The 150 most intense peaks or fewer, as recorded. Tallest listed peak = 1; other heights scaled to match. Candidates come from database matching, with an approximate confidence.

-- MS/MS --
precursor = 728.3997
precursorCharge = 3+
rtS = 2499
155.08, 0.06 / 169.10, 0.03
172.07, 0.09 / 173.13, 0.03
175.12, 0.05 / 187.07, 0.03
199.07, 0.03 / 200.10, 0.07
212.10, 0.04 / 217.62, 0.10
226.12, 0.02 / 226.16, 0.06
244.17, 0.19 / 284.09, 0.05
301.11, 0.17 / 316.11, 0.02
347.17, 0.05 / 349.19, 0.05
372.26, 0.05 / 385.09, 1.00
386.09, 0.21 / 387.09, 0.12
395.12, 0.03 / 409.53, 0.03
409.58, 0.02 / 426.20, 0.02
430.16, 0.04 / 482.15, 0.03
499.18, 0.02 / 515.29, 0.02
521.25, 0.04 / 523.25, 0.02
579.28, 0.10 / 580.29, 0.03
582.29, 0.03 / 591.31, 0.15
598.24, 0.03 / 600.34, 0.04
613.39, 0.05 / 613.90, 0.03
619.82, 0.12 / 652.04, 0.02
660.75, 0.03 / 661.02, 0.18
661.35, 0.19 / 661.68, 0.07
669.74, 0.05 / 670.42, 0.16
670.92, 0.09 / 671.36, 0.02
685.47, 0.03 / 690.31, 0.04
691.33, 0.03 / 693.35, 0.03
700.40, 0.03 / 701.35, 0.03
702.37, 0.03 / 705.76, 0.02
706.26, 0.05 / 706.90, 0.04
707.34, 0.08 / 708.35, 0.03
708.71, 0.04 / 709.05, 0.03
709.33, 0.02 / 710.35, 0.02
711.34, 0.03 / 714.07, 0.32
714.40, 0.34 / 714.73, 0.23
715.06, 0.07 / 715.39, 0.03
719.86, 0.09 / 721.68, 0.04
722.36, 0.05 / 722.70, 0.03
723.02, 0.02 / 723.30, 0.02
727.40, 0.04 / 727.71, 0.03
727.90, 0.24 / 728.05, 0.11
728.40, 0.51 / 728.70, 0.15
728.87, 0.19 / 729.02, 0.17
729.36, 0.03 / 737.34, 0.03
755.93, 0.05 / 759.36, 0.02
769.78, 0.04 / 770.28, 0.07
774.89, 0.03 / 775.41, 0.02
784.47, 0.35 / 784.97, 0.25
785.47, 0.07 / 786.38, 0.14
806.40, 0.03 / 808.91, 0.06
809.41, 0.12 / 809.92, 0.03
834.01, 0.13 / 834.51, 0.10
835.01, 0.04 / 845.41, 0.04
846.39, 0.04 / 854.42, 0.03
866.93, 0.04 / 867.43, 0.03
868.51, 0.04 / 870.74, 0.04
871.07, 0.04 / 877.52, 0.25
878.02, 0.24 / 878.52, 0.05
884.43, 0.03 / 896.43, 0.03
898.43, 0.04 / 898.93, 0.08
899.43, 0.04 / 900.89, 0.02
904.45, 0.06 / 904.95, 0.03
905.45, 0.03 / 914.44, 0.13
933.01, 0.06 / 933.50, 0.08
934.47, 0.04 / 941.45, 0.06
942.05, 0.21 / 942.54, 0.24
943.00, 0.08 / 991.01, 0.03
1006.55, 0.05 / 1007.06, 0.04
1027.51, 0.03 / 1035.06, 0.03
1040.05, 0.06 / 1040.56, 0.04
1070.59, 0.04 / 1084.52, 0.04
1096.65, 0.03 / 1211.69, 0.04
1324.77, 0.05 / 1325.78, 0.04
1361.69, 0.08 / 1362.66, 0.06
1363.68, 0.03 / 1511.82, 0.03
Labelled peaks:
244.17,y2
372.26,y3
613.39,y10^2
670.42,y11^2
784.47,y13^2
834.01,y14^2
877.52,y15^2
942.05,y16^2
1006.55,y17^2
1035.06,y18^2
172.07,b2
301.11,b3
430.16,b4
226.16,y2-18
868.51,y15-18^2
284.09,b3-17
499.18,b5-18
598.24,b6-18
711.34,b7-18
728.40,precursor^3
316.11,int(GEE)
613.90,y10^2 M+1
670.92,y11^2 M+1
784.97,y13^2 M+1
834.51,y14^2 M+1
835.01,y14^2 M+2
878.02,y15^2 M+1
878.52,y15^2 M+2
Candidates:
1) NGEESVIDNPYLRPVKKPK (prob. 99%)
Mods: none
Formula: C97H159N27O30
Precursor mass error: +1.2 ppm
Explained intensity: 28%
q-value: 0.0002
Protein match: Transcription initiation factor TFIID subunit 8 (Taf8, Q9EQH4)
Protein positions: 282-300
Protein's organism: Mus musculus
Neutral mass: 2182.177 Da

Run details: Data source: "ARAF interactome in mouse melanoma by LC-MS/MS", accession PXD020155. The biological source of the sample is Mus musculus. Sample conditions: strain: NRAS-mutated mouse melanoma cells; material: cultured melanoma cells; medium: HAM F-12 with 10% fetal bovine serum; extract: anti-ARAF immunoprecipitation, on-bead tryptic digest. Enzyme: trypsin. Mass spectrometer: Q Exactive HF-X. Fragmentation method: HCD.